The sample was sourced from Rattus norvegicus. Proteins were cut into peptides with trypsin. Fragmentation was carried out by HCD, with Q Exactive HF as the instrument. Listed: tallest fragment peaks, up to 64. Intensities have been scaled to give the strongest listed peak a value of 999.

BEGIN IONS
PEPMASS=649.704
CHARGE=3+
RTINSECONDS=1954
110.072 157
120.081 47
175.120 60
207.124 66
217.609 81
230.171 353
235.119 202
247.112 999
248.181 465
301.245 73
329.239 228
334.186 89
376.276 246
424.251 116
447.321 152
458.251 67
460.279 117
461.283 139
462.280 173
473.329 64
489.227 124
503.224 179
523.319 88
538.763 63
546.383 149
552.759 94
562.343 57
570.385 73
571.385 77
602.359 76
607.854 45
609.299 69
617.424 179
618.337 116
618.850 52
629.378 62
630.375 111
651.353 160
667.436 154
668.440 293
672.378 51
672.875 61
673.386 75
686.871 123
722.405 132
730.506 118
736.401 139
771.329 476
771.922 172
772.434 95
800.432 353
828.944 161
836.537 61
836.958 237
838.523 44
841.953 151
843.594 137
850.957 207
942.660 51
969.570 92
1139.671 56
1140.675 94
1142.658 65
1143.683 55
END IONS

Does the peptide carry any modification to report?
Yes, the peptide bears a TMT 6/10/11-plex tag on the N-terminus, carbamidomethylation on C1 and a TMT 6/10/11-plex tag on K13.

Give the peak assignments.
376.276 (y1 +K(+229.16)), 447.321 (y2 +A), 546.383 (y3 +V), 617.424 (y4 +A), 730.506 (y5 +L), 843.594 (y6 +L), 942.660 (y7 +V), 771.329 (b4), 503.224 (b6^2 +PH), 552.759 (b7^2 +V), 609.299 (b8^2 +L), 334.186 (int(PHV)), 110.072 (H immonium), 230.171 (whole tag)

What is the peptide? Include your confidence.
1. (+229.16)-C(+57.02)EHDPHVLLAVAK(+229.16) | 99%